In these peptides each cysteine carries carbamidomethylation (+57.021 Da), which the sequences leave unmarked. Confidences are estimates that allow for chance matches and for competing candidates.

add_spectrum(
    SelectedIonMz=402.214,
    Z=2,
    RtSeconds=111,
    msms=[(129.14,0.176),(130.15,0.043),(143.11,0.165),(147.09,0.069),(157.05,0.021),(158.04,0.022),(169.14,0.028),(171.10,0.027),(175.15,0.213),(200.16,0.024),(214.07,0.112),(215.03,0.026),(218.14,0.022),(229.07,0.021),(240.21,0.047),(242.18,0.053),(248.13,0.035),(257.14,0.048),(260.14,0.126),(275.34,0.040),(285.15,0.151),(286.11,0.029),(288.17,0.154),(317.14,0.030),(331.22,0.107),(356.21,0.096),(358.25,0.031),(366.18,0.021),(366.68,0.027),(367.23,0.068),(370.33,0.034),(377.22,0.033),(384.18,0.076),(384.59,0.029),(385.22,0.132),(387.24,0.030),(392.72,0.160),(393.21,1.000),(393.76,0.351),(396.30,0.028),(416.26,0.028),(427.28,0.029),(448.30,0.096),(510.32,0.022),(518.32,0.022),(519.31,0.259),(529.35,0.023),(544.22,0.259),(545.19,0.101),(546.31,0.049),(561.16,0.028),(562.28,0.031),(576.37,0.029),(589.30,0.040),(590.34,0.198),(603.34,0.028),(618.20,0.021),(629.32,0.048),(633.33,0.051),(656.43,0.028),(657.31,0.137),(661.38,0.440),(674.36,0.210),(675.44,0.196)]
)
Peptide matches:
1. AAAAAAETK (0.99)
Modifications: none; Chemical formula: C33H58N10O13; Theoretical neutral mass: 802.4185 Da; Bonds covered: 7 of 8; Protein match: 60S ribosomal protein L7 (AB1Y20_013660, A0AB34IG56); Protein positions: 24-32; Species: Prymnesium parvum
Marked peaks:
* 147.09 = y1
* 248.13 = y2
* 377.22 = y3
* 448.30 = y4
* 519.31 = y5
* 260.14 = y5^2+
* 590.34 = y6
* 661.38 = y7
* 331.22 = y7^2+
* 143.11 = b2
* 214.07 = b3
* 285.15 = b4
* 356.21 = b5
* 427.28 = b6
* 657.31 = b8
* 129.14 = y1-H2O
* 393.21 = precursor-H2O^2+

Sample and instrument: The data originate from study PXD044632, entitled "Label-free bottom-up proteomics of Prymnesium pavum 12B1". Species sampled: Prymnesium parvum. Recorded for this sample: strain: 12B1; material: lyophilized cell pellet; extract: tryptic peptides (urea/SDS lysate). Proteins were digested with trypsin. The instrument was Orbitrap Fusion, and the fragmentation method was CID. Fragments were measured at unit resolution, so match them within 0.5 m/z.